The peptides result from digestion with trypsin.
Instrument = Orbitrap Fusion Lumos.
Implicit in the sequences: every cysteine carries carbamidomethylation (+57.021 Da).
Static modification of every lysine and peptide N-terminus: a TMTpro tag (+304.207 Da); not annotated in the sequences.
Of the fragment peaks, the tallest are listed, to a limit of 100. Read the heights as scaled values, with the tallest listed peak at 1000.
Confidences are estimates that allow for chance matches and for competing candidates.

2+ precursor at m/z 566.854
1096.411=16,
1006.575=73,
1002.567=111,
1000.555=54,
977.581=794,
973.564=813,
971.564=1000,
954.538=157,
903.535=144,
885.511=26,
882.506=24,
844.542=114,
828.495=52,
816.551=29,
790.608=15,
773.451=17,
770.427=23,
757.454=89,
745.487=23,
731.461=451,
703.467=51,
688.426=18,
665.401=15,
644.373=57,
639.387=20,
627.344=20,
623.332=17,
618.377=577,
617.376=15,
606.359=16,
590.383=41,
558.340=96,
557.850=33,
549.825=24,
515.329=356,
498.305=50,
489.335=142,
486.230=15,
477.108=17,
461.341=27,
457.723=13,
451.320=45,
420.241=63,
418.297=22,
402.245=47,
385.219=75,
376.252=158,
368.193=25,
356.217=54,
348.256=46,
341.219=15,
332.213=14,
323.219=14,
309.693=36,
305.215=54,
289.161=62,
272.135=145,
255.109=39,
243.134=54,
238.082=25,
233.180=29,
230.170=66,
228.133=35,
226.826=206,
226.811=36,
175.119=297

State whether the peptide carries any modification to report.
No, there is none to report.

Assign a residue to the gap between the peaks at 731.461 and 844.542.
The two peaks differ by 113.081; this matches leucine or isoleucine (L/I), residue mass 113.084.

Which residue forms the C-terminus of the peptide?
R = arginine.

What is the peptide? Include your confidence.
ALELLNR
Match confidence: near certain
Lower-ranked matches: none

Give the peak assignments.
175.12 y1 | 289.16 y2 | 402.25 y3 | 515.33 y4 | 644.37 y5 | 757.45 y6 | 376.25 b1 | 489.34 b2 | 618.38 b3 | 731.46 b4 | 844.54 b5 | 272.14 y2-NH3 | 385.22 y3-NH3 | 498.31 y4-NH3 | 627.34 y5-NH3 | 348.26 a1 | 461.34 a2 | 590.38 a3 | 703.47 a4 | 816.55 a5 | 557.85 p-H2O++ | 558.34 p-NH3++ | 341.22 int(LLN) | 356.22 int(LEL) | 305.22 tag ion